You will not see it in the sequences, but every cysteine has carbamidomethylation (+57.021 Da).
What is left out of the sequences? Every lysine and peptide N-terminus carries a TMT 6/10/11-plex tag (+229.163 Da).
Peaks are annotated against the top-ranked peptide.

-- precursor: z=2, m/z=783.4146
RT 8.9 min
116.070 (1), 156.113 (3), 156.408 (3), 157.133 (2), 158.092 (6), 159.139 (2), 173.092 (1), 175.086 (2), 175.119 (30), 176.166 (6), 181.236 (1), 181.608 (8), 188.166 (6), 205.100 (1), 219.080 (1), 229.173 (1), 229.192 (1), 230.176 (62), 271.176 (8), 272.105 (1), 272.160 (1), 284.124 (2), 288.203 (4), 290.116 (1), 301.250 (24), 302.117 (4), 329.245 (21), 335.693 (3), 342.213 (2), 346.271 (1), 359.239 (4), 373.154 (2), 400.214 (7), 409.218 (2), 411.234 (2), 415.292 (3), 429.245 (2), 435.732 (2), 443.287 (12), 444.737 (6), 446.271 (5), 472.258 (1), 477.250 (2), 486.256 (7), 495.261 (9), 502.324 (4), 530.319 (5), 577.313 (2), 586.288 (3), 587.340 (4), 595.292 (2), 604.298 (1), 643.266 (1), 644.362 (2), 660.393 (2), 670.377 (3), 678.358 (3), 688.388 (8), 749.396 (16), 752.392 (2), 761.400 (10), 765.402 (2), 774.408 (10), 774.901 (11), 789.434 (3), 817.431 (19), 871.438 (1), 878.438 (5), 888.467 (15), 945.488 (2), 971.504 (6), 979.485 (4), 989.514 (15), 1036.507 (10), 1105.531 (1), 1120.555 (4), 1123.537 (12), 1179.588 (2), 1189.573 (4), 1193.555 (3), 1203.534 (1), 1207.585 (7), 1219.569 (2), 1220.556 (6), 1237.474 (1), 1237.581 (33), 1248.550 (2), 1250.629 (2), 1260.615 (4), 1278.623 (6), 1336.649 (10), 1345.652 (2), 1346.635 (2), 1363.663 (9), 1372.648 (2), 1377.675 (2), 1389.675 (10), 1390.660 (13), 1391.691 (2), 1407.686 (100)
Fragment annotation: 158.092 y1-NH3+ | 173.092 AT internal | 175.119 y1+ | 219.080 MS internal | 271.176 y2-NH3+ | 272.105 MSA-H2O internal | 272.160 SAI internal | 288.203 y2+ | 290.116 MSA internal | 329.245 b1+ | 342.213 y3-NH3+ | 359.239 y3+ | 415.292 a2+ | 429.245 y4-NH3+ | 443.287 b2+ | 446.271 y4+ | 502.324 a3+ | 530.319 b3+ | 577.313 y5+ | 587.340 b4+ | 670.377 b5-H2O+ | 678.358 y6+ | 688.388 b5+ | 749.396 y7+ | 774.408 p-H2O++ | 774.901 p-NH3++ | 789.434 a6+ | 817.431 b6+ | 871.438 b7-NH3+ | 878.438 y8+ | 888.467 b7+ | 971.504 b8-H2O+ | 979.485 y9+ | 989.514 b8+ | 1036.507 y10+ | 1105.531 y11-H2O+ | 1120.555 b9+ | 1123.537 y11+ | 1179.588 a10+ | 1189.573 b10-H2O+ | 1207.585 b10+ | 1219.569 y12-H2O+ | 1220.556 y12-NH3+ | 1237.581 y12+ | 1250.629 a11+ | 1260.615 b11-H2O+ | 1278.623 b11+ | 1391.691 b12+
Putative peptide: VNSGTEATMSAIR
Assignment confidence: 0.99
Other contenders: nothing close
Modifications: only the fixed ones; Precursor mass error: +4.1 ppm; Backbone bonds with an ion: 12 of 12; Protein's organism: Escherichia coli; Order not shown by the fragments: none

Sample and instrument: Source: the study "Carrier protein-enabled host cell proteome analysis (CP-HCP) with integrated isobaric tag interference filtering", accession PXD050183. The sample analysed here came from Escherichia coli. Recorded for this sample: strain: DH5-alpha; material: cell lysate digest; medium: LB broth. Proteolysis was carried out with trypsin. The peptide ions were fragmented by HCD; the mass spectrometer was Orbitrap Fusion.